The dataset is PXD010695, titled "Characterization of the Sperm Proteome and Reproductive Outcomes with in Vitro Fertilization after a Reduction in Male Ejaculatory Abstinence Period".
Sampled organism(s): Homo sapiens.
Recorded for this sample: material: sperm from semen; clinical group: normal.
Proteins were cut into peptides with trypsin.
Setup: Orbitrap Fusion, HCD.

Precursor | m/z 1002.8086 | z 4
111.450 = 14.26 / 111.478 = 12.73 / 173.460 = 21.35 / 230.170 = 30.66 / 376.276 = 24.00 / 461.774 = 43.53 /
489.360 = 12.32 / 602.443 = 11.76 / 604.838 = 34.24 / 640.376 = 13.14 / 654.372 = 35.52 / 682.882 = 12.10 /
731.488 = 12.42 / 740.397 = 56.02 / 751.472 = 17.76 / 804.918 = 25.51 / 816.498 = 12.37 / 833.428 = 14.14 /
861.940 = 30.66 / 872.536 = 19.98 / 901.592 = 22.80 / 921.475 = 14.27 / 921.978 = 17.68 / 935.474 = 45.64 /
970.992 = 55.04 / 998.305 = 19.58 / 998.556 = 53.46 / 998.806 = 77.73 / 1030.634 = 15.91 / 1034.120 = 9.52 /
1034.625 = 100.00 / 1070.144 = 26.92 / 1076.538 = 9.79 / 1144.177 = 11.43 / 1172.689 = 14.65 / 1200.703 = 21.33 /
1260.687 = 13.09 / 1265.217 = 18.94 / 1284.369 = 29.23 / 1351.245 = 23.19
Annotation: [(376.276, "y1"), (489.360, "y2"), (602.443, "y3"), (731.488, "y4"), (901.592, "y6"), (1030.634, "y7"), (751.472, "y9 2+"), (872.536, "y11 2+"), (1034.625, "y14 2+"), (1070.144, "y15 2+"), (1200.703, "y18 2+"), (1265.217, "y19 2+"), (1351.245, "y21 2+"), (461.774, "b4 2+"), (604.838, "b7 2+"), (654.372, "b8 2+"), (682.882, "b9 2+"), (740.397, "b10 2+"), (804.918, "b11 2+"), (833.428, "b12 2+"), (861.940, "b13 2+"), (935.474, "b14 2+"), (970.992, "b15 2+"), (1076.538, "b17 2+"), (998.305, "precursor-H2O 4+"), (998.556, "precursor-NH3 4+"), (230.170, "tag ion"), (998.806, "precursor-NH3 4+ isotope")]
Putative peptide: (+229.16)-YGK(+229.16)DATNVGDEGGFAPNILENK(+229.16)EGLELLK(+229.16) [99%]
Elemental formula: C168[13C]16H295N39[15N]4O55
Error: +0.6 ppm
Cleavages seen: 19 of 28
Protein match: Alpha-enolase (ENO1, P06733)
Observed mass: 4007.205 Da
Residues the ladder does not order: Y1-D4, A5-N7, P16-N17, L19-E20, N21-K22, G24-L25